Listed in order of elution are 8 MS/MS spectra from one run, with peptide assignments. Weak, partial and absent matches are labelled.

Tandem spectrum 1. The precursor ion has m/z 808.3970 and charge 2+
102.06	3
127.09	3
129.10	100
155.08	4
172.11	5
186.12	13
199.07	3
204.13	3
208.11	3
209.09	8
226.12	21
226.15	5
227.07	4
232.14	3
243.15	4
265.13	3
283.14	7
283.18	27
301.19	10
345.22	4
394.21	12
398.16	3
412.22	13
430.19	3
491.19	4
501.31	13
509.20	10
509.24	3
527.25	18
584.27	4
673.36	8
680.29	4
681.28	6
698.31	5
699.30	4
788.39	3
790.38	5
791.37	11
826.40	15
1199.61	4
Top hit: GVM(+15.99)GFPGPKGANGEPGK (unlikely, 30%)
Explained peaks:
mz,ion
102.06,immonium E
129.10,a2
186.12,y2-18
204.13,y2
283.18,y3-18
301.19,y3
398.16,int. NGEP
412.22,y4-18
584.27,y6-17

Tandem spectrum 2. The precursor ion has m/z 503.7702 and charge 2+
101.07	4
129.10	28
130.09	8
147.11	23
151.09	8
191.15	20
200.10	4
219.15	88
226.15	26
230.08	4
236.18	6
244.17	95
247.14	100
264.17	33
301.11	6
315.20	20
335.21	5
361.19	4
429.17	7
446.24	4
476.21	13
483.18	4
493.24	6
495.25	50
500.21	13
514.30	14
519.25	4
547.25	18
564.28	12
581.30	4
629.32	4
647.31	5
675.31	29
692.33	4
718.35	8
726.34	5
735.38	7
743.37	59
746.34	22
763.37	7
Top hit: none found

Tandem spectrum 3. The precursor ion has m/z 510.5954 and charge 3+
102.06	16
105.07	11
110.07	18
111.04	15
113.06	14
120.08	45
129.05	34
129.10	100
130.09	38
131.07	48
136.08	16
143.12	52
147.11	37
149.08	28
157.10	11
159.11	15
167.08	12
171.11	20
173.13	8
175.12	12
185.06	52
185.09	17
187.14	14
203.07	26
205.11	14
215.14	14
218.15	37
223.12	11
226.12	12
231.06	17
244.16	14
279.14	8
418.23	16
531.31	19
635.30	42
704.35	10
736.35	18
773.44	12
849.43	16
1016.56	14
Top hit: DDPSVSK(+27.99)EILAEAK (possible, 45%); else DDPSVS(+27.99)KEILAEAK (possible, 40%)
Same sequence; the site is what is uncertain.
Explained peaks under the best match:
mz,ion
102.06,immonium E
129.10,y1-18
130.09,y1-17
147.11,y1
203.07,a2
218.15,y2
231.06,b2
418.23,y4
531.31,y5
773.44,y7
1016.56,y9

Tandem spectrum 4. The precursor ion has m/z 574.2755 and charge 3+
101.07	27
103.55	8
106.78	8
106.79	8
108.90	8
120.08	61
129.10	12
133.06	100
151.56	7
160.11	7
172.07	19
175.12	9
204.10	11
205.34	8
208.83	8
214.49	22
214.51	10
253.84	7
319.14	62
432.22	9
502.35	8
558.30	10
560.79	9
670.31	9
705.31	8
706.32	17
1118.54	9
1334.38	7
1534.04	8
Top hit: NGFIQSLKDDPSQSAN (probable, 90%)
PTMs: none | Chemical formula: C72H113N21O28 | Mass error: -1.0 ppm | Bonds covered: 6 of 15
Explained peaks:
mz,ion
101.07,immonium Q
120.08,immonium F
133.06,y1
172.07,b2
204.10,y2
319.14,b3
432.22,b4
1118.54,b10

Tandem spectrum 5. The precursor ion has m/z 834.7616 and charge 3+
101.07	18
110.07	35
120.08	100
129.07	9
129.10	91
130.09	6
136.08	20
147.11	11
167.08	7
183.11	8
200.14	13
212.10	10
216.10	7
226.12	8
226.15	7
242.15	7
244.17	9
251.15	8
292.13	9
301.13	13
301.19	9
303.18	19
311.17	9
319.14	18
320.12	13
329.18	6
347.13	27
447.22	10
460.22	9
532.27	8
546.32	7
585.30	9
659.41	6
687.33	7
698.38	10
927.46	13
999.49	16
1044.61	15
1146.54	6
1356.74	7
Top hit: (+27.99)-NGFIQSLKDDPSQSANLLAEAKK (unlikely, 25%)
Explained peaks:
mz,ion
101.07,immonium Q
120.08,immonium F
129.10,y1-18
130.09,y1-17
147.11,y1
311.17,int. IQS-18
319.14,a3
329.18,int. IQS
347.13,b3
460.22,b4
546.32,y5
659.41,y6
1044.61,y10
1146.54,b10
1356.74,y13

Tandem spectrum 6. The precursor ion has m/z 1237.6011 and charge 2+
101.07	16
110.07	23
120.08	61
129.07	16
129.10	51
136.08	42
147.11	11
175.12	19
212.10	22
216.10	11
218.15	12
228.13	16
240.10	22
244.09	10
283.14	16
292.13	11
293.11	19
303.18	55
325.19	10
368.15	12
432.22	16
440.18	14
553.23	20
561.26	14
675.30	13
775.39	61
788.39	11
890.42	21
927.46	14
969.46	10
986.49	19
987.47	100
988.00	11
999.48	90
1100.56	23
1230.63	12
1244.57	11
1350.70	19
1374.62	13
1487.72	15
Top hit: not identified

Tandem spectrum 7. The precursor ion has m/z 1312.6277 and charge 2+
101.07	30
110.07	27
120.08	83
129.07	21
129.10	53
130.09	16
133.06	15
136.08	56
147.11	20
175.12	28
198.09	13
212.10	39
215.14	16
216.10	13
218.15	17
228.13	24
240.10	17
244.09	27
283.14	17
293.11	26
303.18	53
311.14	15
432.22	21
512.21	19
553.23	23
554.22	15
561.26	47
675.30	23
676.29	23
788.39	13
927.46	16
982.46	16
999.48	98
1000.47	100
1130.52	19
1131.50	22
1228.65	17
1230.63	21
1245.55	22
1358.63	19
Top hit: KEQQNAFYEILNM(+15.99)PNLNEEQR (probable, 90%)
PTMs: oxidation on M13 | Chemical formula: C112H174N32O39S | Mass error: +2.7 ppm | Bonds covered: 7 of 20
Explained peaks:
mz,ion
101.07,immonium Q
120.08,immonium F
136.08,immonium Y
175.12,y1
303.18,y2
432.22,y3
561.26,y4
675.30,y5
788.39,y6
982.46,y8-17
999.48,y8

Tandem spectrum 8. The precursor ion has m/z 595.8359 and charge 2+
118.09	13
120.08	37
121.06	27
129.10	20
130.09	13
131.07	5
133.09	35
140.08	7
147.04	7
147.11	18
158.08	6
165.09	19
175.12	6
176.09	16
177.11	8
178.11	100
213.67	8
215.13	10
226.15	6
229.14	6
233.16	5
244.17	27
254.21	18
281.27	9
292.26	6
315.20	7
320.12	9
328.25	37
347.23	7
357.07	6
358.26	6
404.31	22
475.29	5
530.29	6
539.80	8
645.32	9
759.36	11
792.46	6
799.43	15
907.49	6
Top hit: QRNGFIQSLK (likely, 80%)
Explained peaks:
mz,ion
120.08,immonium F
129.10,y1-18
130.09,y1-17
147.11,y1
347.23,y3
475.29,y4
792.46,y7

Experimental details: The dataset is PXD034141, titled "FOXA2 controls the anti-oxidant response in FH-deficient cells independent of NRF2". The sample derives from Mus musculus. Sample details: strain: Fh1fl/fl cell line; material: cells; genotype: wild type (Fh1 floxed); treatment: normal IgG pull-down; time: 48 hours culture; extract: RIME immunoprecipitation, on-bead tryptic digest. Digestion enzyme: trypsin. The fragmentation method was HCD, and the measurements were made on Q Exactive HF.